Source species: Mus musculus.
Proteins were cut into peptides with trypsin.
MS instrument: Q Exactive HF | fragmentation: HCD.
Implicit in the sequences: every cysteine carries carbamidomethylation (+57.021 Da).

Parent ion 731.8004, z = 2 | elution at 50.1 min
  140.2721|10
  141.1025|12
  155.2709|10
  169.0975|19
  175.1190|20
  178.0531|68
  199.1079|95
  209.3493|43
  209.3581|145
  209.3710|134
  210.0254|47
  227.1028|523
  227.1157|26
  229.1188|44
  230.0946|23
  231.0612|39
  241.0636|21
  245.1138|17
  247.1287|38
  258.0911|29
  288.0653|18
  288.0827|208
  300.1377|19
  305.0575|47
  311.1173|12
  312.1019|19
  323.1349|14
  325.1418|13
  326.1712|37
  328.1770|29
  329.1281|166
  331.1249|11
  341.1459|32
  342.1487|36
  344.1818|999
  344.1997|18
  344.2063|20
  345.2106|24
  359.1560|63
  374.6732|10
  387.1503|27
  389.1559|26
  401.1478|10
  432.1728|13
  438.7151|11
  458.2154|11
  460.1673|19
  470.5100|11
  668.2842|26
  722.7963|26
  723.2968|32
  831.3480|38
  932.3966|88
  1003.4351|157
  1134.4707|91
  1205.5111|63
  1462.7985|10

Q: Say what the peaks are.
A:
m/z 175.1190: y1 +R
m/z 668.2842: y5
m/z 831.3480: y6 +Y
m/z 932.3966: y7 +T
m/z 1003.4351: y8 +A
m/z 1134.4707: y9 +M
m/z 1205.5111: y10 +A
m/z 258.0911: b2 +CP
m/z 329.1281: b3 +A
m/z 460.1673: b4 +M
m/z 311.1173: b3-H2O
m/z 230.0946: a2
m/z 432.1728: a4
m/z 722.7963: precursor-H2O²⁺
m/z 300.1377: internal PAM
m/z 723.2968: precursor-H2O²⁺+i

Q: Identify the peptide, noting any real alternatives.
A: CPAMATYCMTTR
Confidence: secure, 99%

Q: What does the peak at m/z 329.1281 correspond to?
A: m/z 329.1281, ion b3, the first 3 residues (CPA), charge 1+.